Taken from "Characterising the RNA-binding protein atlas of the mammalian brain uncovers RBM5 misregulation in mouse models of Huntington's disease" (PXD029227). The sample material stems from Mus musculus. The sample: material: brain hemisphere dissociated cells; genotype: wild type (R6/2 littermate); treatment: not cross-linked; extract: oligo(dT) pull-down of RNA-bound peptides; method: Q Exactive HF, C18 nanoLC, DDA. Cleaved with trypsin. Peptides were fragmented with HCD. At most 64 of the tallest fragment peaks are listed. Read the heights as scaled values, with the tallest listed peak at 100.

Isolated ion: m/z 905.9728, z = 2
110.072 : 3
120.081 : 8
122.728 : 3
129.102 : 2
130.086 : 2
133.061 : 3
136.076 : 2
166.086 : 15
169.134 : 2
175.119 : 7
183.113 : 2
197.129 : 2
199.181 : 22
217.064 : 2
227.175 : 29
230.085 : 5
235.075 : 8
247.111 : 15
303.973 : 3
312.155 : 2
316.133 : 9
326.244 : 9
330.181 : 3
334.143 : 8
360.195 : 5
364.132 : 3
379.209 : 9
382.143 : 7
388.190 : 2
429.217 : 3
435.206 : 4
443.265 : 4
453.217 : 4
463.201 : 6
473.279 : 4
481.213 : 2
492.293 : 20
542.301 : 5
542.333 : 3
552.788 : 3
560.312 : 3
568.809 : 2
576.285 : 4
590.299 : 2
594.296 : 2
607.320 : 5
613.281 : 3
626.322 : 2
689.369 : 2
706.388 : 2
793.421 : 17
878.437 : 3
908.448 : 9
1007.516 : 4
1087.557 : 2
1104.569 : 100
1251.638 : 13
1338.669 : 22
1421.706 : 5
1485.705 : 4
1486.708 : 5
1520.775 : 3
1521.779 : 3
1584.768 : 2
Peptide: IIVM[Oxidation]SFPVDSVDIGFR
Confidence: 0.99
Chemical formula: C83H131N19O24S | Monoisotopic mass: 1809.9335 Da | Mass error: -1.4 ppm | Bonds covered: 13 of 15 | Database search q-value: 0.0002 | Source protein: Auxilin (Dnajc6, Q80TZ3) | Species: Mus musculus | Observed mass: 1809.931 Da | Order taken from the database: G14-F15
Fragment annotation: 120.08 [imm. F] | 169.13 [internal PV-CO] | 175.12 [y1] | 197.13 [internal PV] | 199.18 [a2] | 217.06 [internal M[Oxidation]S-H2O] | 227.18 [b2] | 235.08 [internal M[Oxidation]S] | 247.11 [internal VM[Oxidation]] | 312.16 [internal PVD] | 316.13 [internal VM[Oxidation]S-H2O] | 326.24 [b3] | 334.14 [internal VM[Oxidation]S] | 360.20 [internal IVM[Oxidation]] | 364.13 [internal M[Oxidation]SF-H2O] | 379.21 [y3] | 382.14 [internal M[Oxidation]SF] | 473.28 [b4] | 481.21 [internal VM[Oxidation]SF] | 492.29 [y4] | 542.30 [b5-H2O] | 552.79 [y10^2+] | 560.31 [b5] | 590.30 [y5-NH3] | 607.32 [y5] | 613.28 [internal PVDSVD] | 626.32 [y11^2+] | 689.37 [b6-H2O] | 706.39 [y6] | 793.42 [y7] | 908.45 [y8] | 1007.52 [y9] | 1087.56 [b10-H2O] | 1104.57 [y10] | 1251.64 [y11] | 1338.67 [y12] | 1421.71 [y13-CH4SO] | 1485.71 [y13] | 1486.71 [y13 13C] | 1520.78 [y14-CH4SO] | 1521.78 [y14-CH4SO 13C] | 1584.77 [y14]